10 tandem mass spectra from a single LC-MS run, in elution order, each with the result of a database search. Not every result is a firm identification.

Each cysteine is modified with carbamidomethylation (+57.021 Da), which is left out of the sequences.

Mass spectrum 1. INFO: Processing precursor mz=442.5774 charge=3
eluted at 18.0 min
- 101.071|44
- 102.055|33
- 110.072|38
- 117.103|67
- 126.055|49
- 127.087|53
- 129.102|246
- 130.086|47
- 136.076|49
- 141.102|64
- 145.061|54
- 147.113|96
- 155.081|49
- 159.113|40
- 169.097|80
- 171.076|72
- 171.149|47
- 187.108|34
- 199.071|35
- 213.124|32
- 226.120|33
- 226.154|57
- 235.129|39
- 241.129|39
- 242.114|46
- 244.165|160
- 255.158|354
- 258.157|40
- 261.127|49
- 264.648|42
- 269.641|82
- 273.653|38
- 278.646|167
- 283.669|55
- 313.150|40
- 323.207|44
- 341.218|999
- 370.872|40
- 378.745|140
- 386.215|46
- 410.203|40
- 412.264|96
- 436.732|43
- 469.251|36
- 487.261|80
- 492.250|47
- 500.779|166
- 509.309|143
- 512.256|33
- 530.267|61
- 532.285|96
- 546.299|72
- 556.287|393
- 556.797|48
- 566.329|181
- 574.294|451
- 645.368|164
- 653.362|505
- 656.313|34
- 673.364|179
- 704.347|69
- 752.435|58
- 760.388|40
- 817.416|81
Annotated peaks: y3 = 341.22, y7 = 653.36, b5 = 574.29, b5-H2O = 556.29, y5 2+ = 255.16, y1-H2O = 129.10, y6 = 566.33, b6 = 673.36, b5-H2O 2+ = 278.65, a6 = 645.37, y2 = 244.17, y5 = 509.31, y1 = 147.11, b8 = 817.42, b4 = 487.26, int PA = 169.10, a5 = 546.30, int PA-CO = 141.10, y8 = 752.44, y2-H2O = 226.15, y6 2+ = 283.67, int SG = 145.06, int GP-CO = 127.09, int GP = 155.08, y1-NH3 = 130.09, int SGP = 242.11, b3 = 386.22, y3-H2O = 323.21, imm Q = 101.07, b7 = 760.39, int SV-CO = 159.11, b2 = 258.16, int SGPA = 313.15, b4-H2O 2+ = 235.13, b2-NH3 = 241.13, b4-H2O = 469.25, int SV = 187.11, int GPA = 226.12
Peptide call: TRQTSVSGPAPPK (high, 99%)
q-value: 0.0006 | Protein's organism: Homo sapiens | Neutral mass: 1324.710 Da | Cleavage: one end was not made by the enzyme | Order not fixed by the main ion series: T1-R2, P9-A10

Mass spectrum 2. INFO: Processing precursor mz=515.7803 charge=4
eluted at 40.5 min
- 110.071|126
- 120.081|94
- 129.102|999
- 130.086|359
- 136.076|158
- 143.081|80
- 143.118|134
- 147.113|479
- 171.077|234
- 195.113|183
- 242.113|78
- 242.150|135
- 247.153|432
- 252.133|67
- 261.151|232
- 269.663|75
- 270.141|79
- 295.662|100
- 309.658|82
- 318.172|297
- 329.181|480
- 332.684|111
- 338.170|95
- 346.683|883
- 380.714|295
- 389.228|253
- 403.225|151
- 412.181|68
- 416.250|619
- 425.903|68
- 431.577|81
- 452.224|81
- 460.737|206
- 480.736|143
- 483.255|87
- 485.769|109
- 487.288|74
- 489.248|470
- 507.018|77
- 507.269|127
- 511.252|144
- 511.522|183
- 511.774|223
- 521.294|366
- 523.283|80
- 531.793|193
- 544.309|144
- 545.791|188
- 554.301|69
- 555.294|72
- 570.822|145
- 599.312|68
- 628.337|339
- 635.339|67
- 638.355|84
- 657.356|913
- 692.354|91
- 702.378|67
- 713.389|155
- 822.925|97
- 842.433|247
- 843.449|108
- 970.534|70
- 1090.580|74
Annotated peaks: y1-H2O = 129.10, y7 = 657.36, b7 2+ = 346.68, y4 = 416.25, y7 2+ = 329.18, y1 = 147.11, b10 2+ = 489.25, b5 = 521.29, y1-NH3 = 130.09, y13 2+ = 628.34, b6 2+ = 318.17, y9 = 842.43, int P[Oxidation]G = 171.08, b5 2+ = 261.15, p-NH3 4+ 13C = 511.77, b9 2+ = 460.74, b11 2+ = 545.79, p-NH3 4+ = 511.52, y15 2+ = 713.39, b8 2+ = 403.23, y12 2+ = 570.82, y6 = 544.31, int P[Oxidation]GAP[Oxidation]GV = 511.25, b10-NH3 2+ = 480.74, a2 = 143.12, imm H = 110.07, y10 2+ = 485.77, b17 2+ = 822.93, b7-NH3 2+ = 338.17, b7 = 692.35, b13 2+ = 638.36, b6-NH3 2+ = 309.66, b9-NH3 2+ = 452.22, int P[Oxidation]G-CO = 143.08, int QP[Oxidation] = 242.11, b11 = 1090.58, y5 = 487.29, y10 = 970.53, int P[Oxidation]GAP[Oxidation]G = 412.18, b13 3+ = 425.90, b6 = 635.34, b14 2+ = 702.38
Peptide call: GIRGHNGLDGLKGQP[Oxidation]GAP[Oxidation]GVK (medium, 75%); other (very low, 25%)
Neutral mass: 2059.092 Da

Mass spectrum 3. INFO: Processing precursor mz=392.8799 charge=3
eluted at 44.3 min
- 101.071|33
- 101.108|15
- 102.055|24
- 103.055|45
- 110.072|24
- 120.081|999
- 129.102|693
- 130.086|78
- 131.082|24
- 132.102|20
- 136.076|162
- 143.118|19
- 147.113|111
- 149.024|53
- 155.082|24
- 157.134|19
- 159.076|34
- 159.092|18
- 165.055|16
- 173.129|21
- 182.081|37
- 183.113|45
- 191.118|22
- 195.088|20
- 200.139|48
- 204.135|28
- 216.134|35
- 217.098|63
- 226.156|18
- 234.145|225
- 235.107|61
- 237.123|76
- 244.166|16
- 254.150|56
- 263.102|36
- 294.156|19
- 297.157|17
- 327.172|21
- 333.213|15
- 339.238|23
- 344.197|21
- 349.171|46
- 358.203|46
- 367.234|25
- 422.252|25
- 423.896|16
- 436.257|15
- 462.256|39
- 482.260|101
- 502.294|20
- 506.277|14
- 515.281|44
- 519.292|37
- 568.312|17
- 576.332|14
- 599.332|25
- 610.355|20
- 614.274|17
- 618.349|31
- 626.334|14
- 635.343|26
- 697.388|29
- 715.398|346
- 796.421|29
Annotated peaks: imm F = 120.08, y1-H2O = 129.10, y7 = 715.40, y2 = 234.15, y1 = 147.11, int PGVID = 482.26, y1-NH3 = 130.09, a2 = 235.11, int PGV = 254.15, int AK = 200.14, y7 2+ = 358.20, y3 = 349.17, y10 2+ = 515.28, y4 = 462.26, b2 = 263.10, y2-H2O = 216.13, y6 = 618.35, y7-H2O = 697.39, int PGVI = 367.23, y8 2+ = 422.25, int PG = 155.08, int KP = 226.16, imm K = 101.11, y10-H2O 2+ = 506.28
Peptide call: FN[Deamidated]AKPGVIDSK (high, 99%)
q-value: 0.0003 | Protein's organism: Homo sapiens | Neutral mass: 1175.618 Da | Order not fixed by the main ion series: G6-V7

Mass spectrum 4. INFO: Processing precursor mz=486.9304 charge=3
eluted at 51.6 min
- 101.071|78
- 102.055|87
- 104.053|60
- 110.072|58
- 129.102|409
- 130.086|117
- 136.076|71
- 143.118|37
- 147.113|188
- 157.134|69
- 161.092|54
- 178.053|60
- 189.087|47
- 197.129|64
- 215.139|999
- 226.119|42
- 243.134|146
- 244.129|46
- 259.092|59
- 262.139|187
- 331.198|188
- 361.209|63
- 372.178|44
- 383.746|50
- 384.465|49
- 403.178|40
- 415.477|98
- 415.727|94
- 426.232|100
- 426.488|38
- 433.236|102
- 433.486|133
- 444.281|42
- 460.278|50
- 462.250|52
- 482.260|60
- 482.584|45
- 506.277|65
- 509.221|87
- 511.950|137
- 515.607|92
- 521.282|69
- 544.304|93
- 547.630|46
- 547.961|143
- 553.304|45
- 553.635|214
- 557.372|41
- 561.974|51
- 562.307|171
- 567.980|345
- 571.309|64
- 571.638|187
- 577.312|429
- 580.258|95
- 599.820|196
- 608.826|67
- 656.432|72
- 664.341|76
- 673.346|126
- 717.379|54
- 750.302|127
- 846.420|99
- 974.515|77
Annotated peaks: a2 = 215.14, y1-H2O = 129.10, y10-H2O 2+ = 599.82, y1 = 147.11, y2 = 262.14, b2 = 243.13, y11 2+ = 673.35, y1-NH3 = 130.09, y7 = 846.42, y9 2+ = 544.30, imm E = 102.06, imm Q = 101.07, y8 = 974.52, y11-H2O 2+ = 664.34, y10 2+ = 608.83, y5-H2O = 571.31, y3 = 361.21, y6 = 717.38, y4 = 460.28, y2-H2O = 244.13, b3 = 372.18
Peptide call: LEEIKEQEVVDK (fairly high, 90%)
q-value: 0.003 | Protein's organism: Homo sapiens | Neutral mass: 1457.769 Da | Cleavage: one end was not made by the enzyme | Order not fixed by the main ion series: Q7-E8

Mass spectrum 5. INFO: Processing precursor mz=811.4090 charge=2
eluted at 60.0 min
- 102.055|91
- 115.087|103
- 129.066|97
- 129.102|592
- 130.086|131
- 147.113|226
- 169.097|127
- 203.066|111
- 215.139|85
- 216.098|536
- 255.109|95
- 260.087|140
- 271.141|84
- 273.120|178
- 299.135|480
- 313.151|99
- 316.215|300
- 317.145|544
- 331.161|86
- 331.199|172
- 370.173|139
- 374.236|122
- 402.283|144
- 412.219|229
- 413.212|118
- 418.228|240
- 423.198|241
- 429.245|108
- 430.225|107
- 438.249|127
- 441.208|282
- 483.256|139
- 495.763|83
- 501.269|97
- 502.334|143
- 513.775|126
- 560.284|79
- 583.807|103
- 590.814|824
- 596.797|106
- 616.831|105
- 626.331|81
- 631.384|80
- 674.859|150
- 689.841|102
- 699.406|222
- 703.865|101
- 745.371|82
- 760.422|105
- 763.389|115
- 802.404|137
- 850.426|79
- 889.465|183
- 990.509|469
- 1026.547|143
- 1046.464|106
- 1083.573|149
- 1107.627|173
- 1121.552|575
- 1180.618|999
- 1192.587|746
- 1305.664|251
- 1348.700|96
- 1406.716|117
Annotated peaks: y10 = 1192.59, y1-H2O = 129.10, y9 = 1121.55, b3 = 317.15, b2 = 216.10, b3-H2O = 299.14, y8 = 990.51, y11 = 1305.66, b4-H2O = 412.22, y1 = 147.11, y7 = 889.47, y4 = 502.33, b5-H2O = 483.26, p-H2O 2+ = 802.40, y1-NH3 = 130.09, y3 = 374.24, y12 = 1406.72, b4 = 430.23, y10 2+ = 596.80, y6 = 760.42, y12 2+ = 703.87, b5 = 501.27, imm E = 102.06, int TL = 215.14, y8 2+ = 495.76, y5 = 631.38
Peptide call: TNTLAMTEEEKNIK (high, 99%)
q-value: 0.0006 | Protein's organism: Homo sapiens | Neutral mass: 1620.803 Da | Cleavage: one end was not made by the enzyme | Order not fixed by the main ion series: T1-N2, N12-I13

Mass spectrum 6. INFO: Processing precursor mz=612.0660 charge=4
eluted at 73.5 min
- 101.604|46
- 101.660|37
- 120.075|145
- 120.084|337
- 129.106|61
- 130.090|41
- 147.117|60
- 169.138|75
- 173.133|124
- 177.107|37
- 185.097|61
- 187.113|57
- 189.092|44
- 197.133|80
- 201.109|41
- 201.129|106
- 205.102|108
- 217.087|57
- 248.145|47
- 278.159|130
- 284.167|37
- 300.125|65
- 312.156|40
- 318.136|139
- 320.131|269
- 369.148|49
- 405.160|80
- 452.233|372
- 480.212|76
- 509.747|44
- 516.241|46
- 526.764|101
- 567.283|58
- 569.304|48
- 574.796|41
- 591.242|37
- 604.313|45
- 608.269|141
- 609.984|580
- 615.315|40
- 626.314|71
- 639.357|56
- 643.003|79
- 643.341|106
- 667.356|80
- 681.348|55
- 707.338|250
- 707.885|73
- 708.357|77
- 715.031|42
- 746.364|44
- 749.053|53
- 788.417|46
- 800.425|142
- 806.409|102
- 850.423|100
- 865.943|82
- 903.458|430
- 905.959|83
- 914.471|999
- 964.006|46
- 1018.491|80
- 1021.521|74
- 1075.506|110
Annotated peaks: y15 2+ = 914.47, y15 3+ = 609.98, y13 2+ = 800.43, y16 3+ 13C = 643.34, y15-NH3 2+ = 905.96, y14 2+ = 865.94, int STTD = 405.16, y16 3+ = 643.00, y17 2+ = 1021.52, y11 2+ = 707.89, y10 2+ = 639.36, y17 3+ = 681.35, y16 2+ = 964.01, y18 3+ = 715.03, int DVP = 312.16
Peptide call: ISTTDVPMGQHNFQNRTLRTK via the M+1 peak (fairly high, 90%)
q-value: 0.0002 | Protein's organism: Homo sapiens | Neutral mass: 2444.235 Da (M+1 peak) | Order not fixed by the main ion series: I1-T3, G9-Q10, N12-K21

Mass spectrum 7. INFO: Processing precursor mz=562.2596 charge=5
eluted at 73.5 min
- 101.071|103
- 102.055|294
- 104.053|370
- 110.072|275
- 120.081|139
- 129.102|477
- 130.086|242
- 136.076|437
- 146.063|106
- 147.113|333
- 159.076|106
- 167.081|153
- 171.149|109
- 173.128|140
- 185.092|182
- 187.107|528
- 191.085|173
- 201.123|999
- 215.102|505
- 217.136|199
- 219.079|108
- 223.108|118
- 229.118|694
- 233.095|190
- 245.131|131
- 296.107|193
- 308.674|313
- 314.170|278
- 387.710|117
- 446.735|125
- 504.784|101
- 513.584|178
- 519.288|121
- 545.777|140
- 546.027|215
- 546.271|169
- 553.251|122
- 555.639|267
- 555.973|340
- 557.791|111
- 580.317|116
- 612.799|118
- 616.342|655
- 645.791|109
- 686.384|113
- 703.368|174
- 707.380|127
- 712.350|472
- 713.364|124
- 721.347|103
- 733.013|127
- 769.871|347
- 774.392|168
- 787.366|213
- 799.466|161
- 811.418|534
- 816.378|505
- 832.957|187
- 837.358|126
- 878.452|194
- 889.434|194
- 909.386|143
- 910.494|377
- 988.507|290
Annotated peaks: a2 = 201.12, b2 = 229.12, y5 = 616.34, int VD-CO = 187.11, int VD = 215.10, y21 3+ = 816.38, y1-H2O = 129.10, imm Y = 136.08, imm M = 104.05, y14 2+ = 769.87, y1 = 147.11, y5 2+ = 308.67, imm E = 102.06, y9 = 988.51, int VVD = 314.17, imm H = 110.07, y1-NH3 = 130.09, y20 3+ = 787.37, y8 = 889.43, int SP = 185.09, y14 3+ = 513.58, y6 = 703.37, int MS-CO = 191.09, int SP-H2O = 167.08, y19 3+ = 733.01, y4 = 519.29, y7 2+ = 387.71, int MS = 219.08, int AS = 159.08, imm Q = 101.07, y13 2+ = 721.35
Peptide call: VEMSYQRMENPGCHVVDASPSREK via the M+1 peak (high, 98%)
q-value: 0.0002 | Protein's organism: Homo sapiens | Neutral mass: 2806.262 Da (M+1 peak) | Order not fixed by the main ion series: V1-E2, Q6-N10, G12-V15, S21-E23

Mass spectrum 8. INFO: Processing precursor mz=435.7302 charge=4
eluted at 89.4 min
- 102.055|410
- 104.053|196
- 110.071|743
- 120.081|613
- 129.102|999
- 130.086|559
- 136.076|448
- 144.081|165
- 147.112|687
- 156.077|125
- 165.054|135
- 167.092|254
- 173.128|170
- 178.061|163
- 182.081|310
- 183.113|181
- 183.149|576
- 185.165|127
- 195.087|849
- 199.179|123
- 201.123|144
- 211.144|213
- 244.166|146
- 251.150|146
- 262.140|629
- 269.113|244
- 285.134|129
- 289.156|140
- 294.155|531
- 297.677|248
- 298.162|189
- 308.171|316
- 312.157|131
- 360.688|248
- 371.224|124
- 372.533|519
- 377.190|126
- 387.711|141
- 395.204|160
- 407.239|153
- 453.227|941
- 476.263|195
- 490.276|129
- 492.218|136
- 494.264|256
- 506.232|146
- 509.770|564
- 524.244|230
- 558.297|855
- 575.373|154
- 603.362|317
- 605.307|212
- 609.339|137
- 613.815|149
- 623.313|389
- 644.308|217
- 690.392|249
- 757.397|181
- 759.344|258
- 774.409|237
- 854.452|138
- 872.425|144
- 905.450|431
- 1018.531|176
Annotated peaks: a2 = 129.10, y7 2+ = 453.23, y9 2+ = 558.30, int GH = 195.09, imm H = 110.07, y1 = 147.11, y2 = 262.14, int PL-CO = 183.15, y8 2+ = 509.77, y1-NH3 = 130.09, b3 = 294.16, y9 3+ = 372.53, y7 = 905.45, imm E = 102.06, b6 = 623.31, int GHL = 308.17, int GH-CO = 167.09, b7 2+ = 360.69, y6 = 774.41, int PL = 211.14, b6-H2O = 605.31, imm M = 104.05, b5-H2O = 476.26, int LS-H2O = 183.11, y8 = 1018.53, int LS-CO = 173.13, int GHLS = 395.20, b4 = 407.24, y10-H2O 2+ = 613.82, int HL = 251.15, int LS = 201.12, y6 2+ = 387.71, b6 2+ = 312.16
Peptide call: VGHLSEPLMNRLEDK via the M+2 peak (high, 99%)
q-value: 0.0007 | Protein's organism: Homo sapiens | Neutral mass: 1738.892 Da (M+2 peak) | Order not fixed by the main ion series: V1-H3, S5-E6, N10-E13

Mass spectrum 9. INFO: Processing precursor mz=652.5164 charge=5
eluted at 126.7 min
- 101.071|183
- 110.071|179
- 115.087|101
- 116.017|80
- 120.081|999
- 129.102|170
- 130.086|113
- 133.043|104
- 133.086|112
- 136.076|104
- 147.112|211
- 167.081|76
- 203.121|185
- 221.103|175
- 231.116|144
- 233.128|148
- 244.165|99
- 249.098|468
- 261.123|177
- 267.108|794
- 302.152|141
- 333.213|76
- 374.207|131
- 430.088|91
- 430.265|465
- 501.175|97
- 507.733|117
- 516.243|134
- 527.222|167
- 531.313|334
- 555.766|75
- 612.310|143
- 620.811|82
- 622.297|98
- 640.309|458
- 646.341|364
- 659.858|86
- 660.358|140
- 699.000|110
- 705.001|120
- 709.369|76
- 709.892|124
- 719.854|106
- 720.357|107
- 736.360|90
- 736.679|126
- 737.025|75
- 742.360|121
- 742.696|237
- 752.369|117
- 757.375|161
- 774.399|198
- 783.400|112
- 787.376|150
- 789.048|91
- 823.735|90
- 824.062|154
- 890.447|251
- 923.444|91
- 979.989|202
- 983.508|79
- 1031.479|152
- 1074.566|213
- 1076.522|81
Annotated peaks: imm F = 120.08, b2 = 267.11, b2-H2O = 249.10, y4 = 430.27, b5 = 640.31, y6 = 646.34, y5 = 531.31, b18 3+ 13C = 742.70, y1 = 147.11, y7 = 774.40, imm Q = 101.07, imm H = 110.07, int PY = 261.12, y1-H2O = 129.10, b4 = 527.22, y7-NH3 = 757.38, y21 3+ 13C = 824.06, y9 = 1031.48, b6 = 787.38, int PY-CO = 233.13, a5 = 612.31, y9 2+ = 516.24, int PYL = 374.21, b18 3+ = 742.36, y9-NH3 2+ = 507.73, y1-NH3 = 130.09, imm C(cam) = 133.04, imm Y = 136.08, b5-H2O = 622.30, int PCQD = 501.18, y21 3+ = 823.74, int PYLFSQ = 736.36, y11-NH3 2+ = 620.81, y17 2+ = 983.51, y3 = 333.21
Peptide call: EHPYLFSQCQAIHCRAILPCQDTPSVK via the M+3 peak (fairly high, 90%)
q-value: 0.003 | Protein's organism: Homo sapiens | Neutral mass: 3257.546 Da (M+3 peak) | Order not fixed by the main ion series: E1-H2, P3-Y4, S7-Q10, A11-L18, P19-C20, S25-V26

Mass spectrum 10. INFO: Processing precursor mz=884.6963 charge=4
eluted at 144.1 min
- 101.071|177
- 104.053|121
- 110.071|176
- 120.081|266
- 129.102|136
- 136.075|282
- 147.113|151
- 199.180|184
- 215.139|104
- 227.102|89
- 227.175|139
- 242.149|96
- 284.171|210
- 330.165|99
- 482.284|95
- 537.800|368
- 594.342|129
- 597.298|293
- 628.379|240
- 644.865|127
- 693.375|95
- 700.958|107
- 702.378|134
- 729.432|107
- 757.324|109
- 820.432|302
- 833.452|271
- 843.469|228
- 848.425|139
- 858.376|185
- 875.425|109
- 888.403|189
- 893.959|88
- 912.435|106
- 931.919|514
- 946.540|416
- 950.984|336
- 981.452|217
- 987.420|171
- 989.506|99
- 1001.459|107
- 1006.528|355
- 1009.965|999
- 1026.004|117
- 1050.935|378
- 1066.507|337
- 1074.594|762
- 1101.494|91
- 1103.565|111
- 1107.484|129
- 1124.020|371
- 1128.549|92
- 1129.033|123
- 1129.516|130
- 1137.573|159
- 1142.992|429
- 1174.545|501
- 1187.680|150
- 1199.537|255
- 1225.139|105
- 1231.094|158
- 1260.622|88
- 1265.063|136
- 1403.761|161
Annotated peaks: y18 2+ = 1009.97, b9 = 1074.59, y16 2+ = 931.92, y21 2+ = 1174.55, b8 = 946.54, y20 2+ = 1124.02, b9 2+ = 537.80, y19 2+ = 1066.51, y5 = 597.30, b7 = 833.45, imm F = 120.08, y17 2+ = 981.45, y2 = 284.17, y15 2+ = 888.40, y7 = 858.38, a2 = 199.18, imm Q = 101.07, imm H = 110.07, y8 = 987.42, b12 = 1403.76, y22 2+ = 1231.09, y1 = 147.11, b10 = 1187.68, b2 = 227.18, y1-H2O = 129.10, b12 2+ = 702.38, b10 2+ = 594.34, b11 2+ = 644.87, y6 = 757.32, y18-NH3 2+ = 1001.46, b22 2+ = 1225.14, int TL = 215.14, int DTL = 330.17, int LQ = 242.15, b12-H2O 2+ = 693.38
Peptide call: LLFRSDTLQITDLGVSGAREEFVETCPSEHK via the M+1 peak (high, 99%)
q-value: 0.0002 | Protein's organism: Homo sapiens | Neutral mass: 3534.756 Da (M+1 peak) | Order not fixed by the main ion series: F3-T7, G17-F22, P27-E29

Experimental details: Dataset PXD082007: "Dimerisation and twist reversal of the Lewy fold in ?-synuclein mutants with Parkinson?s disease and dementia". Source species: Homo sapiens. Sample details: material: brain; extract: sarkosyl-insoluble fraction; method: label-free LC-MS/MS, Q Exactive Plus. enzyme=trypsin. The fragments were produced by HCD.